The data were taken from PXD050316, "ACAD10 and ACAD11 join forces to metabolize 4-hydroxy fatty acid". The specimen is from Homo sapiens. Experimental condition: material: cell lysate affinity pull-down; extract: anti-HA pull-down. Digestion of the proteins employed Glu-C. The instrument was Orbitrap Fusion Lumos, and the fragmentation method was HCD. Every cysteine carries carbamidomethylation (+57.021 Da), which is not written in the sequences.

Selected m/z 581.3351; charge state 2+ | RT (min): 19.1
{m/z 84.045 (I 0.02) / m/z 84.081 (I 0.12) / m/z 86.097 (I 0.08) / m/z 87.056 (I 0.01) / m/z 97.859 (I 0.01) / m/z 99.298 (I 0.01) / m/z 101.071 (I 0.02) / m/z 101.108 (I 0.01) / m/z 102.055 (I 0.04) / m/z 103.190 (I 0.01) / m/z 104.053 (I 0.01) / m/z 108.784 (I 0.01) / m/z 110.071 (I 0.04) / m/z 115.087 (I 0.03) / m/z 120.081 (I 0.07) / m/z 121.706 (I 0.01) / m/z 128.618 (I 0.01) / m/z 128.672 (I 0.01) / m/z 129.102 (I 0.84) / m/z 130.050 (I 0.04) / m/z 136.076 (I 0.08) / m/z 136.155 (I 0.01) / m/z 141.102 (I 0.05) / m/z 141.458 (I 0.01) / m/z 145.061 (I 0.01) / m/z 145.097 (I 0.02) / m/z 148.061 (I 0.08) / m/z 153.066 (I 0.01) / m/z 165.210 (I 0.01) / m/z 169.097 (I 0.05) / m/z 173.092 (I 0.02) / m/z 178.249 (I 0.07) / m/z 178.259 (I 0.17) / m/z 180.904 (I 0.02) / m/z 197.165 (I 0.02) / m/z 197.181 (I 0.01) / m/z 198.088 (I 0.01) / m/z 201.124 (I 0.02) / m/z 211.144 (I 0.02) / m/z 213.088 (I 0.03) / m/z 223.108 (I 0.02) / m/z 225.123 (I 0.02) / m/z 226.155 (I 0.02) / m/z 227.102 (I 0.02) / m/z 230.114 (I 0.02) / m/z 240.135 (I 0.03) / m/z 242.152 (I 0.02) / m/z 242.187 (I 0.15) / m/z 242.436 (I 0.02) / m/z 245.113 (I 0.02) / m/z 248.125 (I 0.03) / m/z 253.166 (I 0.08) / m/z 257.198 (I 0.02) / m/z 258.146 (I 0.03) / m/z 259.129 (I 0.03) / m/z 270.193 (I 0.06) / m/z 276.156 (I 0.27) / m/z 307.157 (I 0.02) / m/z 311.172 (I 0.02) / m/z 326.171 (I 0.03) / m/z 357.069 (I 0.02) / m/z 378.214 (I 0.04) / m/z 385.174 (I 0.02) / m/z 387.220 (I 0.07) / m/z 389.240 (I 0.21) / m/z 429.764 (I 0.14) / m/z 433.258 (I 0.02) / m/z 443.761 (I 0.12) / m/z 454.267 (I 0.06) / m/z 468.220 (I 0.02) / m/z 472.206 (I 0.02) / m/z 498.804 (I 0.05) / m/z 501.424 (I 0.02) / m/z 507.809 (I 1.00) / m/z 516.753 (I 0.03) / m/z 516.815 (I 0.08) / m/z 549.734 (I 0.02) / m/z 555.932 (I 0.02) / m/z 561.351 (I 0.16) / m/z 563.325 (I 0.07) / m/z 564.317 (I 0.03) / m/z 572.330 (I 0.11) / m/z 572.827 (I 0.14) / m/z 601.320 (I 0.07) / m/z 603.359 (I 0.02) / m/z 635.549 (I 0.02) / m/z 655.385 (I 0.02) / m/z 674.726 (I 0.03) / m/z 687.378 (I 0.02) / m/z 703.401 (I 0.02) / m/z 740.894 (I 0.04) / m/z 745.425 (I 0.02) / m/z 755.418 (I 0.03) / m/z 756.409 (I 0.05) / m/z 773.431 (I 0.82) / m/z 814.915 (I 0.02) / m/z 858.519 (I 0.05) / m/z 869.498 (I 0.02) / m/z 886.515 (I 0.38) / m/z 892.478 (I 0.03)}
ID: LRYKPDLKE (prob. 99%)
Modified residues: none; Elemental formula: C53H88N14O15; Explained intensity: 64%; Bond coverage: 6 of 8; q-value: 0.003; Taxon: Homo sapiens; Measured neutral mass: 1160.656 Da
Assigned peaks: 148.061 = y1; 276.156 = y2; 389.240 = y3; 601.320 = y5; 892.478 = y7; 270.193 = b2; 433.258 = b3; 561.351 = b4; 773.431 = b6; 387.220 = b6^2+; 886.515 = b7; 443.761 = b7^2+; 507.809 = b8^2+; 130.050 = y1-H2O; 258.146 = y2-H2O; 259.129 = y2-NH3; 253.166 = b2-NH3; 755.418 = b6-H2O; 756.409 = b6-NH3; 378.214 = b6-H2O^2+; 498.804 = b8-H2O^2+; 858.519 = a7; 572.330 = p-H2O^2+; 572.827 = p-NH3^2+; 213.088 = int(PD); 226.155 = int(KP); 242.187 = int(LK); 326.171 = int(PDL); 454.267 = int(KPDL); 84.045 = immonium E-H2O; 84.081 = immonium K-NH3; 86.097 = immonium L/I; 101.108 = immonium K; 102.055 = immonium E; 136.076 = immonium Y